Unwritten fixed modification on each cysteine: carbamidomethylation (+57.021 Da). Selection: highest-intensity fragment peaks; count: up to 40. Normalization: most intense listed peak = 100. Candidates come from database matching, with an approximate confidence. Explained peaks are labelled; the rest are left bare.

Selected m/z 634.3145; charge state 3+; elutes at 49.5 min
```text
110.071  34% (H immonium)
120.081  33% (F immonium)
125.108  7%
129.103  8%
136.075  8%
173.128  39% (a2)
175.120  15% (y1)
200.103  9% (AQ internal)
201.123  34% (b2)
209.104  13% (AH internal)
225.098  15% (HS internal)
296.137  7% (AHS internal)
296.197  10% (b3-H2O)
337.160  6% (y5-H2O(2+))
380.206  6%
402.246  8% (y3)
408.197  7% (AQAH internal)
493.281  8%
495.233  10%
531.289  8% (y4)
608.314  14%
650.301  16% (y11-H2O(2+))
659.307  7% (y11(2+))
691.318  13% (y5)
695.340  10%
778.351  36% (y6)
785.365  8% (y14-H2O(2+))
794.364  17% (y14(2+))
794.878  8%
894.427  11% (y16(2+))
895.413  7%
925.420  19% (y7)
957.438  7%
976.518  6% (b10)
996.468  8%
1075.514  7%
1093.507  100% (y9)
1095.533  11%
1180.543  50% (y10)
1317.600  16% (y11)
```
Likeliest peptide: LSIAQAHSPAFSCEQVR, 99%
PTMs: only the fixed ones
Chemical formula: C81H129N25O26S
Calculated mass: 1899.9261 Da
Precursor error: -2.3 ppm
Backbone bonds with an ion: 12 of 16
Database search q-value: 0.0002
Taxon: Homo sapiens
Peptide ends: one end was not made by the enzyme
Residues the ladder does not order: A4-A6, P9-A10, Q15-V16

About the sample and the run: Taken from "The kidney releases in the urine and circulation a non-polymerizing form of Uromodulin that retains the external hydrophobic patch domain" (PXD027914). Organism of origin: Homo sapiens. Conditions of this sample: material: urine; method: Orbitrap Exploris 480, FAIMS 3 compensation voltages, 180 min gradient. Peptides were produced with trypsin as the protease. Fragmented by HCD.